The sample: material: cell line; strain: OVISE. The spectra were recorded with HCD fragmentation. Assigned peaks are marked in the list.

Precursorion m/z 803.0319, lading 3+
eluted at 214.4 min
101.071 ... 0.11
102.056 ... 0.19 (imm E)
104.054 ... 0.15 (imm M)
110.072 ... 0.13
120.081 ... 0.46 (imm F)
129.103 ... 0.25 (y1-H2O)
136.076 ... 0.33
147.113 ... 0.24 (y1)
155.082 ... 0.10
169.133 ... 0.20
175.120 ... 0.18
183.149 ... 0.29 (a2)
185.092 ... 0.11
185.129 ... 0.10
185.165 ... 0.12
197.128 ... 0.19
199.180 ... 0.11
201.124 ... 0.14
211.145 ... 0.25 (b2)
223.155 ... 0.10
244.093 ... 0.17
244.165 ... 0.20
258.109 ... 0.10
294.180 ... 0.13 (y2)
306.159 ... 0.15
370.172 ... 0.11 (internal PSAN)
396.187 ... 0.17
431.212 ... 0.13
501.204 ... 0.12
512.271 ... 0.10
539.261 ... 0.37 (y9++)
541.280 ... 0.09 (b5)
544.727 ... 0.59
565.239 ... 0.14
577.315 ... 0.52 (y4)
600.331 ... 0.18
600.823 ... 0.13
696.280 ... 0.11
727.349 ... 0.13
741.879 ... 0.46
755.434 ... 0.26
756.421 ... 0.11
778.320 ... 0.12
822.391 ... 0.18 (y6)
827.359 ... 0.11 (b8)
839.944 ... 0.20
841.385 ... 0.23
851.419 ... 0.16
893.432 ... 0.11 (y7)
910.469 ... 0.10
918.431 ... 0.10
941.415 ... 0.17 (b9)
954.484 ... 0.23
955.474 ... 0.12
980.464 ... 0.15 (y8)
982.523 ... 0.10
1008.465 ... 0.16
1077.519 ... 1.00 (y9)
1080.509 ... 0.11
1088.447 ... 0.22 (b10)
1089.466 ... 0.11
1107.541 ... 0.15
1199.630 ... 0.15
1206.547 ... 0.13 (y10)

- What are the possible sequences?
  PISGWNGDNM[+15.9949]LEPSANMPWFK
Assignment confidence: high